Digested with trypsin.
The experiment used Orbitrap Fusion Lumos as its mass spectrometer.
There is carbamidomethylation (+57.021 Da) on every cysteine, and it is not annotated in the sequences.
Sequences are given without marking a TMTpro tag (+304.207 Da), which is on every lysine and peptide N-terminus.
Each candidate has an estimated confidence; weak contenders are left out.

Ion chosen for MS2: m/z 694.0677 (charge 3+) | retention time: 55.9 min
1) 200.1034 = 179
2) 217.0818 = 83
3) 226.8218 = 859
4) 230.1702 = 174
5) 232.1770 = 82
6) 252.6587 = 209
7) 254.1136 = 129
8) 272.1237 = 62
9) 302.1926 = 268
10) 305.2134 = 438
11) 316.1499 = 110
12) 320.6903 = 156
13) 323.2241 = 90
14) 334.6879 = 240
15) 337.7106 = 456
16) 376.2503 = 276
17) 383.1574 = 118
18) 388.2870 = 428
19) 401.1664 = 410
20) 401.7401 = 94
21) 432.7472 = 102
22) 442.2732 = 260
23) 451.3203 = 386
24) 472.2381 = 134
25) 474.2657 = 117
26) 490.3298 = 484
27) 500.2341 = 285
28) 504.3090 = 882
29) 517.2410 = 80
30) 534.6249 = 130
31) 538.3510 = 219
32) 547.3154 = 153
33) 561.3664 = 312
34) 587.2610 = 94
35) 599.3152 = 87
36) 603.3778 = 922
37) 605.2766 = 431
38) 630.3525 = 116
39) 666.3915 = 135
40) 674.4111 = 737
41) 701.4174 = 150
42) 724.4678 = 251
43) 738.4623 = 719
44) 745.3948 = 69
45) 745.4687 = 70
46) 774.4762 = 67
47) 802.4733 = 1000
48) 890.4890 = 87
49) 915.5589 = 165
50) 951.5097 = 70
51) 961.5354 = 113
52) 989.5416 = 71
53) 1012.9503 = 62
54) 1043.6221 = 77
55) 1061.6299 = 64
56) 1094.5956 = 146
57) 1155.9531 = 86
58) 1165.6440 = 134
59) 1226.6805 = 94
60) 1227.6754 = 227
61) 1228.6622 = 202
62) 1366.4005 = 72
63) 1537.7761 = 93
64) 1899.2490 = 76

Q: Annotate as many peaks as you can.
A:
605.28 → y6
1094.60 → y8
1165.64 → y9
376.25 → b1
504.31 → b2
603.38 → b3
674.41 → b4
802.47 → b5
915.56 → b6
1043.62 → b8
738.46 → b9(2+)
316.15 → y3-H2O
587.26 → y6-H2O
774.48 → a5
254.11 → internal-PSS-H2O
272.12 → internal-PSS
401.17 → internal-PSSE
500.23 → internal-PSSEV
561.37 → internal-AGK
305.21 → cleaved tag

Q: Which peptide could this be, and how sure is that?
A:
1. AQVAQIAGKPSSEVS: firm

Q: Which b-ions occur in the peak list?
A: b1, b2, b3, b4, b5, b6, b8 and b9.

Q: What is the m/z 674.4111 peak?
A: The peak at m/z 674.4111 is b4: the first 4 residues (AQVA), charge 1+.

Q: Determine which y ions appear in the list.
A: y6, y8 and y9.

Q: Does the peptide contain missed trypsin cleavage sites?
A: It has none.